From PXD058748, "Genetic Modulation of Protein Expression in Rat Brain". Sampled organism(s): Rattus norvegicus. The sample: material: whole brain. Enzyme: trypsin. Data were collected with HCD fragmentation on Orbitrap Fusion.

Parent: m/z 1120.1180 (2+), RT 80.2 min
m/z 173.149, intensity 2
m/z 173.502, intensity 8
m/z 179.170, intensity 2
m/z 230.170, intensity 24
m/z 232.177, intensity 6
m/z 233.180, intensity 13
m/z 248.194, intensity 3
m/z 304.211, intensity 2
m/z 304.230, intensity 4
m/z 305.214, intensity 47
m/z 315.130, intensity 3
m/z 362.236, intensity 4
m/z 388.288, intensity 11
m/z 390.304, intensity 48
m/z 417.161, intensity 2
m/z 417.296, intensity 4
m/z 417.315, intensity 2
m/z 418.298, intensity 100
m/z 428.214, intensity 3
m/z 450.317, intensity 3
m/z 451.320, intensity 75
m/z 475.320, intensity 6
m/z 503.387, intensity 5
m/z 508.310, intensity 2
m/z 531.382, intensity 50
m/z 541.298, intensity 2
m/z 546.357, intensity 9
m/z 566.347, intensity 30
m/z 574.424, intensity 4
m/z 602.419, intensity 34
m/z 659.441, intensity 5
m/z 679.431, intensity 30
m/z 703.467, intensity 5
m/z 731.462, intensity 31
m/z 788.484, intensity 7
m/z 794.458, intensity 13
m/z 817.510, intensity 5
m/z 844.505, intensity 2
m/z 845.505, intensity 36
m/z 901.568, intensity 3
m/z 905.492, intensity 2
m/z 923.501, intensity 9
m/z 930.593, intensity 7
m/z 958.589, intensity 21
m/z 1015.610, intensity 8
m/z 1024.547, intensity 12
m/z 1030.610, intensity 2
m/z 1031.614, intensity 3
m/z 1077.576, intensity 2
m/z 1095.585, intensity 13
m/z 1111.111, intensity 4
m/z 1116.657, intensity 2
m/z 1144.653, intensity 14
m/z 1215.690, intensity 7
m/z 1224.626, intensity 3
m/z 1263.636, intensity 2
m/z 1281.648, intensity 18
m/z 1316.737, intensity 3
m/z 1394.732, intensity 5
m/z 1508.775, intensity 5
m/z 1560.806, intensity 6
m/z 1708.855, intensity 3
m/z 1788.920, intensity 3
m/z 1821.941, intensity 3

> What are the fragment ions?
451.320 -> y1, 566.347 -> y2, 679.431 -> y3, 794.458 -> y4, 923.501 -> y5, 1024.547 -> y6, 1095.585 -> y7, 1224.626 -> y8, 1281.648 -> y9, 1394.732 -> y10, 1508.775 -> y11, 1708.855 -> y13, 1821.941 -> y14, 418.298 -> b1, 531.382 -> b2, 602.419 -> b3, 731.462 -> b4, 845.505 -> b5, 958.589 -> b6, 1015.610 -> b7, 1144.653 -> b8, 1215.690 -> b9, 1316.737 -> b10, 1560.806 -> b12, 1788.920 -> b14, 905.492 -> y5-H2O, 1077.576 -> y7-H2O, 1263.636 -> y9-H2O, 390.304 -> a1, 503.387 -> a2, 574.424 -> a3, 703.467 -> a4, 817.510 -> a5, 930.593 -> a6, 1116.657 -> a8, 1111.111 -> parent-H2O++, 315.130 -> internal-AEN, 417.161 -> internal-ATED, 428.214 -> internal-LAEN, 305.214 -> intact tag

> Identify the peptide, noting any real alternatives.
[+304.2071]-ILAENLGEATEDIDK[+304.2071]
Reliability: high